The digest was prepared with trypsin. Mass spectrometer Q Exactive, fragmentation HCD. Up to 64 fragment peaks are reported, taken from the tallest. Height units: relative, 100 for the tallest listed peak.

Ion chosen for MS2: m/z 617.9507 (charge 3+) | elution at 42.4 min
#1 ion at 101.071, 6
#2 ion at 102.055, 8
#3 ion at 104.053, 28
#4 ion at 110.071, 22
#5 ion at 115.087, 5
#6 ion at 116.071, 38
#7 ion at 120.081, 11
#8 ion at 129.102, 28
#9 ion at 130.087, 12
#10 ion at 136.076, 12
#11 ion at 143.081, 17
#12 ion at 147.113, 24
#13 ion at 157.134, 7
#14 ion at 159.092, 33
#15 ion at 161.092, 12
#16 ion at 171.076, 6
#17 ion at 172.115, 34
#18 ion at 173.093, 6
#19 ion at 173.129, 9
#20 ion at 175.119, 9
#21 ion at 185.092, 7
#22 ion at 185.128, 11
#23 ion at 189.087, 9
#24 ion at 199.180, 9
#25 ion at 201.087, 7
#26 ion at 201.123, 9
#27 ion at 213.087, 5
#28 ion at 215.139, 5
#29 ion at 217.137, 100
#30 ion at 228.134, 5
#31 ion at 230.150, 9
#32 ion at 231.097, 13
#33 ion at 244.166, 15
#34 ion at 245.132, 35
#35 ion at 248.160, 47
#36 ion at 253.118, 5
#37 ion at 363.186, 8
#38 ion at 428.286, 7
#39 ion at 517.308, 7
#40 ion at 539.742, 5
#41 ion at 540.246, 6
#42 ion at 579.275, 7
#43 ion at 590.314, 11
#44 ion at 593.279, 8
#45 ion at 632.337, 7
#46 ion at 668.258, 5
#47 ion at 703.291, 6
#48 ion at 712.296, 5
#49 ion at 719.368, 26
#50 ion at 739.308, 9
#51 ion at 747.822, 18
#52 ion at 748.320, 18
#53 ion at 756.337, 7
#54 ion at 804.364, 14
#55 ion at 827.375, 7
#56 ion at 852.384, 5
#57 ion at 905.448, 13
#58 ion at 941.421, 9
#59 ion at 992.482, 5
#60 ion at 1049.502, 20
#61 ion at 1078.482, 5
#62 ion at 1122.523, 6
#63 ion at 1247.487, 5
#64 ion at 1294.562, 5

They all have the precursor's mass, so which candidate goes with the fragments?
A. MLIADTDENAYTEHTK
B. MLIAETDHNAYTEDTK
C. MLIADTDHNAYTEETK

It is B, MLIAETDHNAYTEDTK. Per candidate, the matched b and y ions number 6 for A, 14 for B and 6 for C.

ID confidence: almost certain, 99%
Matched peaks:
| m/z | ion |
|---|---|
| 147.113 | y1+ |
| 248.160 | y2+ |
| 363.186 | y3+ |
| 593.279 | y5+ |
| 756.337 | y6+ |
| 827.375 | y7+ |
| 941.421 | y8+ |
| 1078.482 | y9+ |
| 539.742 | y9++ |
| 1294.562 | y11+ |
| 712.296 | y12++ |
| 747.822 | y13++ |
| 804.364 | y14++ |
| 245.132 | b2+ |
| 129.102 | y1-H2O+ |
| 130.087 | y1-NH3+ |
| 230.150 | y2-H2O+ |
| 116.071 | y2-NH3++ |
| 173.093 | y3-H2O++ |
| 739.308 | y6-NH3+ |
| 703.291 | y12-H2O++ |
| 852.384 | y15-NH3++ |
| 540.246 | b10-NH3++ |
| 217.137 | a2+ |
| 157.134 | int. IA-CO |
| 185.128 | int. IA |
| 201.087 | int. AE |
| 213.087 | int. ET-H2O |
| 231.097 | int. ET |
| 102.055 | imm. E |
| 104.053 | imm. M |
| 110.071 | imm. H |
| 136.076 | imm. Y |
| 748.320 | y13++ iso1 |